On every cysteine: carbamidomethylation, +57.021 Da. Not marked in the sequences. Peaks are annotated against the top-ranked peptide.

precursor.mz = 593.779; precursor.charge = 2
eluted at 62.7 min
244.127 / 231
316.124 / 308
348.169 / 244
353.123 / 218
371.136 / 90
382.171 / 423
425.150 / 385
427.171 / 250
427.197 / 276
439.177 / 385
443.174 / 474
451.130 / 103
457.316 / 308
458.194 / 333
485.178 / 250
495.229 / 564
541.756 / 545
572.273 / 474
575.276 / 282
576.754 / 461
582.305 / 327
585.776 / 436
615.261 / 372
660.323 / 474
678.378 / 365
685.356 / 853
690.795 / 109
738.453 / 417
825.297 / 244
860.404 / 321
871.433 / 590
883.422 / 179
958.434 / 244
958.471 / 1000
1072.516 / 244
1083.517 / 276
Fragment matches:
* 958.471 = y(7)
* 685.356 = y(5)
* 871.433 = y(6)
* 572.273 = y(4)
* 316.124 = b(3)
* 485.178 = b(4)-NH3
* 1072.516 = y(8)
* 244.127 = y(2)-H2O
Candidates:
1. NNSWLYFDK (near certain, 99%)
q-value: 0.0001 | Residues the ladder does not order: Y6-K9

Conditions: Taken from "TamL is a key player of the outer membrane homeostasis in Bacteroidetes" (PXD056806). Sampled organism(s): Flavobacterium johnsoniae. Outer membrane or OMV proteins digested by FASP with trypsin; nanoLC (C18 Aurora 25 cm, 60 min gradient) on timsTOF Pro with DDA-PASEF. Experimental condition: medium: CYE medium. Protease used: trypsin. Instrument = timsTOF Pro.